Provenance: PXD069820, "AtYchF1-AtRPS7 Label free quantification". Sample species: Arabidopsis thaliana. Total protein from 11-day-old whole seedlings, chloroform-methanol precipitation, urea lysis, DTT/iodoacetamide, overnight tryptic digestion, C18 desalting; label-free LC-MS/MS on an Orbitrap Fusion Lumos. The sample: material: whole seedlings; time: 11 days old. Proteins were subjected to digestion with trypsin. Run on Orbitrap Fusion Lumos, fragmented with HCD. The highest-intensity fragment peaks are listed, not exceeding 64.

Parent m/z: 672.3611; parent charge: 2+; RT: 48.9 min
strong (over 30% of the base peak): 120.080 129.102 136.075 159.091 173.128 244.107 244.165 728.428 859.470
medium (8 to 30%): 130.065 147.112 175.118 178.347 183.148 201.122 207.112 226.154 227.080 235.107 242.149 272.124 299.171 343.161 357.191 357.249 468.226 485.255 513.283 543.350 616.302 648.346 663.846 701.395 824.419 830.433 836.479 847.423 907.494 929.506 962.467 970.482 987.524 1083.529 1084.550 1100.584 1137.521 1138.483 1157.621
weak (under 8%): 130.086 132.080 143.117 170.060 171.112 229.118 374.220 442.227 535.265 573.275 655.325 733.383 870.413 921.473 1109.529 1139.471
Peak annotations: 147.112 -> y1 +K | 244.165 -> y2 +P | 357.249 -> y3 +L | 543.350 -> y5 +SV | 728.428 -> y7 +GQ | 859.470 -> y8 +M | 987.524 -> y9 +Q | 1157.621 -> y11 +GL | 244.107 -> b2 +WG | 357.191 -> b3 +L | 485.255 -> b4 +Q | 129.102 -> y1-H2O | 130.086 -> y1-NH3 | 226.154 -> y2-H2O | 468.226 -> b4-NH3 | 1083.529 -> b10-NH3 | 663.846 -> p-NH3^2+ | 143.117 -> int(GL-CO) | 171.112 -> int(GL) | 242.149 -> int(LQ) | 299.171 -> int(GLQ) | 159.091 -> immonium W
Possible sequences:
1. WGLQMGQSVLPK: 99%
Calculated mass: 1342.7067 Da; Mass error: +0.7 ppm; Matched intensity: 52%; Measured neutral mass: 1342.708 Da